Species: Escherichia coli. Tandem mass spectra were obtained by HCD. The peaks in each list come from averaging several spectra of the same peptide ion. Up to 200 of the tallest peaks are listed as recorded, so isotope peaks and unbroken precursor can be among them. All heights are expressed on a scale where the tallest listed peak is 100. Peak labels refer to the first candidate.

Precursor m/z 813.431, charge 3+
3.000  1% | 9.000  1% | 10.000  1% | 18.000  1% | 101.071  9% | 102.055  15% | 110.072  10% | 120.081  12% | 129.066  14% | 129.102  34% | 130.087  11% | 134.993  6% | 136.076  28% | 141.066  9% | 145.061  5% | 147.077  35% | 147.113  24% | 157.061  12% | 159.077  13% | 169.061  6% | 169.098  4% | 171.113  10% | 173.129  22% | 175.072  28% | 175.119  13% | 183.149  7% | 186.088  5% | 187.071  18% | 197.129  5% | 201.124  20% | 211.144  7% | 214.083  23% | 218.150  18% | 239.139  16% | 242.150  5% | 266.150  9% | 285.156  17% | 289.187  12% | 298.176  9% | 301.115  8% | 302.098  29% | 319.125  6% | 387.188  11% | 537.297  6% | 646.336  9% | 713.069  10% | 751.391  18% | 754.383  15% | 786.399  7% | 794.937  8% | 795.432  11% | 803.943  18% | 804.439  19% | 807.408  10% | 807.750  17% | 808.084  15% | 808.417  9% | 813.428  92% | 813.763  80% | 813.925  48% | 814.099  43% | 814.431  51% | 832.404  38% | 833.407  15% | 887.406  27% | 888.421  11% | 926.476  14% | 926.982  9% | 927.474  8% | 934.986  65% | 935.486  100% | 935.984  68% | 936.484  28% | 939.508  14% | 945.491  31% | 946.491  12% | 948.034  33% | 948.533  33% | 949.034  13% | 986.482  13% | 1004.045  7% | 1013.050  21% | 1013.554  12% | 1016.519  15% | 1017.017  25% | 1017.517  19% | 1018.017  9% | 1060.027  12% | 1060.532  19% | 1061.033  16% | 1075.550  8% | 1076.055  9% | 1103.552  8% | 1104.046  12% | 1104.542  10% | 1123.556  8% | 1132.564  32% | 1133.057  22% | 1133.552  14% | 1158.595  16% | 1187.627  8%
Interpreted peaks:
147.113: y1 +K
218.150: y2 +A
289.187: y3 +A
646.336: y6 +ELD
832.404: y8 +GE
945.491: y9 +L
537.297: y10++ +K
1187.627: y11 +N
948.034: y17++
713.069: y19+++ +IE
187.071: b2 +GE
302.098: b3 +D
803.943: b14++
1075.550: b19++
129.102: y1-H2O
130.087: y1-NH3
201.124: y2-NH3
387.188: y4-NH3
1004.045: y18-NH3++
169.061: b2-H2O
794.937: b14-H2O++
795.432: b14-NH3++
159.077: a2
807.750: prec-NH3+++
813.428: prec+++
102.055: imm. E
804.439: b14++ iso1
808.084: prec-NH3+++ iso1
808.417: prec-NH3+++ iso2
813.763: prec+++ iso1
814.099: prec+++ iso2
814.431: prec+++ iso3
833.407: y8 iso1
946.491: y9 iso1
948.533: y17++ iso1
949.034: y17++ iso2
1076.055: b19++ iso1
Interpretation: GEDIEPLRLEVNKLGEELDAAK
Confidence: 99%
Modified residues: none
Calculated mass: 2437.2700 Da
Species: Escherichia coli
Order not shown by the fragments: G1-E2, I4-E5, P6-V11, G15-E16, E17-D19